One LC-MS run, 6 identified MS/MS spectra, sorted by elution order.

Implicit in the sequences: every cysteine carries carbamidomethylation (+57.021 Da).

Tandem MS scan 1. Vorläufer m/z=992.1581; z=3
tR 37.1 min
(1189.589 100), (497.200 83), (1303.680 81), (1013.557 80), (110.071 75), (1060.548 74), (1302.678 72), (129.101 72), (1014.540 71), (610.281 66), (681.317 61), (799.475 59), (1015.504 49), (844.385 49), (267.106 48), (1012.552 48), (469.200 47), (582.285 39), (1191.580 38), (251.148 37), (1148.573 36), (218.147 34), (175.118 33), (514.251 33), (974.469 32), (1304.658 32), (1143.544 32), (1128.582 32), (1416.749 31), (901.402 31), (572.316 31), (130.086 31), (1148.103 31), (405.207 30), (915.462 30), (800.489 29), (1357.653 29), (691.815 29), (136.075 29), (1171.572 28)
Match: TEEHLAYGIENNSTLLECTPRSLQAK
Assignment confidence: strong, 90%
Chemical formula: C126H204N36O45S
Monoisotopic mass: 2973.4502 Da
Neutral mass: 2973.452 Da
Order not fixed by the main ion series: T1-E2, E3-H4, I9-E10, N11-L15, C18-T19, P20-Q24, A25-K26
Identified fragments:
immonium H: 110.071
y1-H2O: 129.101
y1-NH3: 130.086
immonium Y: 136.075
y2: 218.147
internal HL: 251.148
internal EH: 267.106
a4: 469.200
b4: 497.200
a5: 582.285
b5: 610.281
b6: 681.317
y7: 799.475
b7: 844.385
b8: 901.402
y24^3: 915.462
y9: 1060.548
b10: 1143.544
y10-H2O: 1171.572
y10: 1189.589
y11: 1302.678
y11+i: 1303.680

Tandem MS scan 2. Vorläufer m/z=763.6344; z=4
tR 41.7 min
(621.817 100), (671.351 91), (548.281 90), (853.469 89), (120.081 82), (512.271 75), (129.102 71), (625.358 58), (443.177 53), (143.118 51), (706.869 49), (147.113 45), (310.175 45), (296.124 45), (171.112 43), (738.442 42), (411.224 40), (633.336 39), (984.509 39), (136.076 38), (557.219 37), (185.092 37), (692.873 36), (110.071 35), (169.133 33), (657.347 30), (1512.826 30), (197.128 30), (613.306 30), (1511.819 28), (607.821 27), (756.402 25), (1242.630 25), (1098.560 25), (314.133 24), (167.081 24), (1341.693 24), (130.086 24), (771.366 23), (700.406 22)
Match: VAPVKVHQYDQFVPSEENMDLLTTYK
Assignment confidence: very strong, 99%
Chemical formula: C138H211N33O43S
Monoisotopic mass: 3050.5059 Da
Neutral mass: 3050.508 Da
Order not fixed by the main ion series: V1-A2, P3-Q11, P14-E17
Identified fragments:
immonium H: 110.071
immonium F: 120.081
y1-H2O: 129.102
y1-NH3: 130.086
immonium Y: 136.076
a2: 143.118
y1: 147.113
internal PS-H2O: 167.081
internal PV-CO: 169.133
b2: 171.112
internal PS: 185.092
internal PV: 197.128
internal PSE-H2O: 296.124
y2: 310.175
internal PSE: 314.133
y3: 411.224
internal PSEE: 443.177
y4: 512.271
internal PSEEN: 557.219
y5: 625.358
b11^2: 633.336
b12^2: 706.869
y6: 738.442
b13^2: 756.402
y7: 853.469
y8: 984.509
y9: 1098.560
b13: 1511.819
b13+i: 1512.826

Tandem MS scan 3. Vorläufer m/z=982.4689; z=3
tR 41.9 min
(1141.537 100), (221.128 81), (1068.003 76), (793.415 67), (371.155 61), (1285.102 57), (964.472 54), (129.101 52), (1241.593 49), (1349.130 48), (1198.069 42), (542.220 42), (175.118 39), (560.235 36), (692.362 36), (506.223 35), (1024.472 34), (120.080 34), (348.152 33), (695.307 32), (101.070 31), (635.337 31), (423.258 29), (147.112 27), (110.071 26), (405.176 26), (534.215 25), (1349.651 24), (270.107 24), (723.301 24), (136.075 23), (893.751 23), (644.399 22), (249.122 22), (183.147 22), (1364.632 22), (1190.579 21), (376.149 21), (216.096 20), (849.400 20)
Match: TFQSSLFSSGSFHSREEEEEGVSLLR
Assignment confidence: strong, 90%
Chemical formula: C127H193N35O46
Monoisotopic mass: 2944.3839 Da
Neutral mass: 2944.385 Da
Order not fixed by the main ion series: T1-F2, S9-E20, G21-L25
Identified fragments:
immonium Q: 101.070
immonium H: 110.071
immonium F: 120.080
y1: 175.118
internal QS: 216.096
a2: 221.128
b2: 249.122
b5-NH3: 534.215
y6: 644.399
y18^2: 1024.472
y19^2: 1068.003
y20^2: 1141.537
y21^2: 1198.069
y22^2: 1241.593
y23^2: 1285.102
y24^2: 1349.130

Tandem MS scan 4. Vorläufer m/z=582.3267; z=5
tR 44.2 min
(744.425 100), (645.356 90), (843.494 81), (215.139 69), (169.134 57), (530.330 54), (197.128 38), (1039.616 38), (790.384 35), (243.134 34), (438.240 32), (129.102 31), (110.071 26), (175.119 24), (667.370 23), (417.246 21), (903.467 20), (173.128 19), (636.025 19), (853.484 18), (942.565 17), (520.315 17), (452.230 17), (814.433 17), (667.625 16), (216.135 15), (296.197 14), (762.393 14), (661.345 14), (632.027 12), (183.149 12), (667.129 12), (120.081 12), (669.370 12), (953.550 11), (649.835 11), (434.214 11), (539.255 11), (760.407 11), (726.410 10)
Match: LENYRNLVSLGGHSISKPVVVDLLER
Assignment confidence: very strong, 99%
Chemical formula: C129H215N37O39
Monoisotopic mass: 2906.5978 Da
Neutral mass: 2906.597 Da
Order not fixed by the main ion series: L1-E2, N3-N6, S9-L10, G11-K17, L24-E25
Identified fragments:
immonium H: 110.071
internal PV-CO: 169.134
y1: 175.119
internal PV: 197.128
a2: 215.139
internal SK: 216.135
b2: 243.134
internal PVV: 296.197
y3: 417.246
internal NYR: 434.214
y9^2: 520.315
y4: 530.330
y18^3: 636.025
y5: 645.356
y6-H2O: 726.410
y6: 744.425
a6: 762.393
b6: 790.384
y7: 843.494
y16^2: 853.484
b7: 903.467
y8: 942.565
y18^2: 953.550
y9: 1039.616

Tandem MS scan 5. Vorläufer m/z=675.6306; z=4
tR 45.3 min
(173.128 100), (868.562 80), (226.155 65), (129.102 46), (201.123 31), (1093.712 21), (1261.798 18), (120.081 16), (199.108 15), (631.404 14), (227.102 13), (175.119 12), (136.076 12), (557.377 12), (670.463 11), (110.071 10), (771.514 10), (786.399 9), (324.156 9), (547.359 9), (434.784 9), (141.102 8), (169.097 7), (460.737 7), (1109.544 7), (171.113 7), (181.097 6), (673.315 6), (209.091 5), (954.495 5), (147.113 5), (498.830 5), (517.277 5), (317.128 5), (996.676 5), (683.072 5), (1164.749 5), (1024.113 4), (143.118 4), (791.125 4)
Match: SLEPPEPKMQGMLPAPKPTLGLVLR
Assignment confidence: strong, 90%
Chemical formula: C122H207N31O33S2
Monoisotopic mass: 2698.4914 Da
Neutral mass: 2698.493 Da
Order not fixed by the main ion series: S1-L2, E3-E6, P7-L13, G21-L24
Identified fragments:
internal PA-CO: 141.102
internal LG-CO: 143.118
internal PA: 169.097
internal LG: 171.113
a2: 173.128
y1: 175.119
internal PT-H2O: 181.097
internal PT: 199.108
b2: 201.123
internal EP-H2O: 209.091
internal PK: 226.155
internal EP: 227.102
internal MQG: 317.128
internal EPP: 324.156
y8^2: 434.784
y9^2: 498.830
y10^2: 547.359
y5: 557.377
y12^2: 631.404
y6: 670.463
internal PKMQGM: 673.315
y19^3: 683.072
y7: 771.514
y8: 868.562
y10: 1093.712
y11: 1164.749
y12: 1261.798

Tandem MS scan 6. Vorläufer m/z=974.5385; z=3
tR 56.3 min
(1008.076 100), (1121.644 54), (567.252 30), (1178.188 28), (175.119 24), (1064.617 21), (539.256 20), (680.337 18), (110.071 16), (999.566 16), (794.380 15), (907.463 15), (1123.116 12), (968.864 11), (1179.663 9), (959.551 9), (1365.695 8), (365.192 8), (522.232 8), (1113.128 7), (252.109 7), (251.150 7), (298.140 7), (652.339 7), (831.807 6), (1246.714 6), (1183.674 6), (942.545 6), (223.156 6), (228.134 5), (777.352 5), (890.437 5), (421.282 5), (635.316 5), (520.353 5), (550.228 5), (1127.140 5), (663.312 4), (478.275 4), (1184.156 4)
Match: DSLNHLNLPPLLVLPTRWSPTLGPDR
Assignment confidence: strong, 90%
Chemical formula: C133H213N37O37
Monoisotopic mass: 2920.5923 Da
Neutral mass: 2920.594 Da
Order not fixed by the main ion series: D1-N4, P10-D25
Identified fragments:
immonium H: 110.071
y1: 175.119
internal HL-CO: 223.156
internal LN: 228.134
internal HL: 251.150
internal NH: 252.109
b3-H2O: 298.140
internal LNH: 365.192
internal LPPL: 421.282
internal LNHL: 478.275
internal PPLLV: 520.353
a5: 539.256
b5-NH3: 550.228
b5: 567.252
a6: 652.339
b6-NH3: 663.312
b6: 680.337
b7-NH3: 777.352
b7: 794.380
b8-NH3: 890.437
b8: 907.463
y17^2: 959.551
p-NH3^3: 968.864
y18-NH3^2: 999.566
y18^2: 1008.076
y19^2: 1064.617
y20-NH3^2: 1113.128
y20^2: 1121.644
y21^2: 1178.188
y22^2: 1246.714
y12-NH3: 1365.695

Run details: Experimental condition: run type: standard. Tandem mass spectra were obtained by HCD. Origin: chemical peptide synthesis.